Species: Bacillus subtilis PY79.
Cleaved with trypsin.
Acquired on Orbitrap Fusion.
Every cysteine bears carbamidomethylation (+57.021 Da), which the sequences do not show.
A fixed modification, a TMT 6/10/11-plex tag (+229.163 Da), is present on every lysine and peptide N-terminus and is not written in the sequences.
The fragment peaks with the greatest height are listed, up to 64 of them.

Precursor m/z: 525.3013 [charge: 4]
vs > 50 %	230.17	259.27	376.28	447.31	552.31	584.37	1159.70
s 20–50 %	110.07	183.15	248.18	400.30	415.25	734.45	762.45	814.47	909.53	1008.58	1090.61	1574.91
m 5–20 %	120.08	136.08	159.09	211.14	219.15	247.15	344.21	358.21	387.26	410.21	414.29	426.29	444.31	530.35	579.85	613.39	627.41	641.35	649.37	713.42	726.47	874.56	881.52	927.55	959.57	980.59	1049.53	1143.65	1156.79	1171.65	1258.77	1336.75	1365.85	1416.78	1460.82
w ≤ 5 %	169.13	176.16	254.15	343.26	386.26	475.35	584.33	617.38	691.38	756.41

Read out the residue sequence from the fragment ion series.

The precursor appears at m/z 525.3013 with charge 4+; its neutral mass is 2097.176 Da.

y ions, from the C-terminus, starting at water plus a proton (19.018):
y1 376.28: +357.26 = K(+229.16)
y2 447.31: +71.03 = A
y3 584.37: +137.06 = H
y4 713.42: +129.05 = E
y5 814.47: +101.05 = T
y6 927.55: +113.08 = L/I
y7 1090.61: +163.06 = Y
y9 1336.75: +246.14 = a gap, perhaps F + V
Intact peptide (MH+) less the final y ion: 761.43 = a gap of unknown composition

b series, reading in from the N-terminus, initial value a proton (1.007):
b1 344.21: +343.20 = N with the terminal +229.16
b2 415.25: +71.04 = A
b3 552.31: +137.06 = H
b4 649.37: +97.06 = P
b5 762.45: +113.08 = L/I
b7 1008.58: +246.13 = a gap, perhaps F + V
b8 1171.65: +163.07 = Y

That gives NAHPL(246.13 Da)YLTEHAK; these steps do not settle the rest. L stands for leucine or isoleucine, which have the same mass.

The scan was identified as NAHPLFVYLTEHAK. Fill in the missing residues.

- FV: calculated 246.137, observed 246.13
Calculated mass 2097.178 Da; observed 2097.176 Da.

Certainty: 0.99
Peak identities: 552.31 b3, 376.28 y1, 447.31 y2, 584.37 y3, 230.17 whole tag, 110.07 Imm-H, 415.25 b2, 1008.58 b7, 814.47 y5, 762.45 b5, 1090.61 y7, 734.45 a5, 183.15 int(PL-CO), 136.08 Imm-Y, 713.42 y4, 387.26 a2, 120.08 Imm-F, 344.21 b1, 927.55 y6, 1336.75 y9, 211.14 int(PL), 649.37 b4, 1171.65 b8, 980.59 a7, 358.21 int(PLF), 1143.65 a8, 219.15 int(FV-CO), 247.15 int(FV), 410.21 int(FVY)